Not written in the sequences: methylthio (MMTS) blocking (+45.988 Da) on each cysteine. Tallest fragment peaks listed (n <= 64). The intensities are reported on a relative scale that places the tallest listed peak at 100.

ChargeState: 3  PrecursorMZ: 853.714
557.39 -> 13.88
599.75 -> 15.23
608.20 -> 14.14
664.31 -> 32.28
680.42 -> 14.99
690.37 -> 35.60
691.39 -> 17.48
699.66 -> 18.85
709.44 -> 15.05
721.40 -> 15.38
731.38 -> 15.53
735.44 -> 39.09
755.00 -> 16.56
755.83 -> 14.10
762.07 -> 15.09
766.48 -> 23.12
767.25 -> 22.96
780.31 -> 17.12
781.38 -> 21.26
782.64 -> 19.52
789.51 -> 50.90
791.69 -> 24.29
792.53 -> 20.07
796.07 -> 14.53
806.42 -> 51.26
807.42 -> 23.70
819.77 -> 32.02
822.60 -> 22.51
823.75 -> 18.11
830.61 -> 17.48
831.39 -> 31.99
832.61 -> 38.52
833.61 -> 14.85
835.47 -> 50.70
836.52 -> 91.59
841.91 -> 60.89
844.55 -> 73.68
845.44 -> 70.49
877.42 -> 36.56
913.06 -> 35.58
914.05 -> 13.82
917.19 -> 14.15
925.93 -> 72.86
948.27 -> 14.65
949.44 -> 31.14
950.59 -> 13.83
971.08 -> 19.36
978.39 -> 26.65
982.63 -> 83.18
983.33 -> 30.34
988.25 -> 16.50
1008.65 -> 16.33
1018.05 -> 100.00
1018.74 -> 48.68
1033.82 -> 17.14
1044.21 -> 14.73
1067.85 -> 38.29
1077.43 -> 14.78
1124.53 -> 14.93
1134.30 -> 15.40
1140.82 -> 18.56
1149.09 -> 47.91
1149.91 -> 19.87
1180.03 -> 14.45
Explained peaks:
664.31  y6
690.37  b11++
735.44  y7
806.42  y8
807.42  y8 isotope
841.91  b14++
877.42  y9
913.06  b16++
925.93  y17++
978.39  y10
982.63  y18++
1018.05  y19++
1067.85  y20++
1149.09  y21++
Proposed peptide: LCYVALDFEQEMATAAASTSLEK with a sodium ion in place of a proton (+21.982 Da); the site is not settled
Est. probability: 0.90

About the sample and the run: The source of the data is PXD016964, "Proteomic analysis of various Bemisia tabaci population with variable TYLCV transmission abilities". The sample under study is from Bemisia tabaci. Peptides were produced with trypsin as the protease. Instrument = LTQ Orbitrap Velos. The fragment scans are low resolution (about ±0.5 m/z).